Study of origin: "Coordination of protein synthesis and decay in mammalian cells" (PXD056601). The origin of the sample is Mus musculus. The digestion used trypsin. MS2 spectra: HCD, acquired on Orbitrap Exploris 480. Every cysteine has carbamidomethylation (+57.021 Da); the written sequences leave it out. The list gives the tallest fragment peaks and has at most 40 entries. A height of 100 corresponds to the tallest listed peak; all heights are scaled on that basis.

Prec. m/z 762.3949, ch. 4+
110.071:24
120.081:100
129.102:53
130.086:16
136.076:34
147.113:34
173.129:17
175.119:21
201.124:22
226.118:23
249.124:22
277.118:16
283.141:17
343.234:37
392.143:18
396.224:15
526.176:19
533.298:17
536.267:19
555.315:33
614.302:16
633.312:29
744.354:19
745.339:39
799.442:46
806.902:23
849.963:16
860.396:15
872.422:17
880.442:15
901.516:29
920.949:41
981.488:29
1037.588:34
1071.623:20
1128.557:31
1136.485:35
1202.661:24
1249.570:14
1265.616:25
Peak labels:
* 147.113 = y1
* 343.234 = y3
* 555.315 = y5
* 901.516 = y8
* 1071.623 = y10
* 1202.661 = y11
* 799.442 = y15²⁺
* 533.298 = y15³⁺
* 849.963 = y16²⁺
* 277.118 = b2
* 392.143 = b3
* 1136.485 = b9
* 1249.570 = b10
* 129.102 = y1-H2O
* 130.086 = y1-NH3
* 249.124 = a2
* 173.129 = VT-CO internal
* 201.124 = VT internal
* 226.118 = PQ internal
* 283.141 = PQG internal
* 396.224 = PQGI internal
* 120.081 = imm F
Call: FEDIKDWSDLVTPQGIMGIFAKPDPVK
Probability correct: 99%
Mods: none | Chemical formula: C141H216N32O41S | Mass error: -0.5 ppm | From protein: rRNA methyltransferase 3, mitochondrial (Mrm3, Q5ND52) | Neutral mass: 3045.550 Da | Residues whose order the peaks leave open: F1-E2, I4-D9, P13-I16, G18-I19, F20-K22, P23-D24, P25-V26
Likely co-fragmented peptide: ESDDPMAYIHFTAEGEVTFK [z=3] - y8 880.442, y9 981.488, y10 1128.557, y11 1265.616